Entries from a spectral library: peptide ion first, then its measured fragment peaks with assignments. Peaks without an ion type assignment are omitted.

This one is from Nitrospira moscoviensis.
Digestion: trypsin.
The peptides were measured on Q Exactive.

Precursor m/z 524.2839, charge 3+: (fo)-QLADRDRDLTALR
<pre>
m=175.120 h=100.0 (y_1)
m=642.836 h=53.3 (y_11-NH3 2+)
m=158.093 h=26.8 (y_1-NH3)
m=499.737 h=25.6 (b_8 2+)
m=422.754 h=25.0 (y_7 2+)
m=460.288 h=21.5 (y_4)
m=573.374 h=21.5 (y_5)
m=607.314 h=20.7 (y_10-NH3 2+)
m=112.088 h=17.5 (R-NH3 immonium)
m=642.323 h=17.5 (b_11 2+)
m=270.145 h=16.2 (b_2)
m=727.341 h=14.0 (b_6)
m=359.242 h=13.9 (y_3)
m=157.134 h=12.6 (int(LA-CO))
m=688.401 h=12.0 (y_6)
m=271.176 h=11.8 (y_2-NH3)
m=157.061 h=11.6 (b_1)
m=707.903 h=11.6 (y_12 2+)
m=242.151 h=10.6 (a_2)
m=272.136 h=10.2 (int(DR))
m=157.109 h=9.9 (y_1-H2O)
m=129.066 h=9.8 (a_1)
m=698.873 h=9.0 (b_12 2+)
m=288.204 h=8.8 (y_2)
m=185.128 h=8.5 (int(LA))
m=518.281 h=8.4 (precursor-H2O 3+)
m=549.805 h=8.2 (y_9-NH3 2+)
m=442.222 h=7.9 (b_7 2+)
m=606.806 h=7.0 (b_10 2+)
</pre>
Confidence in the match: 90%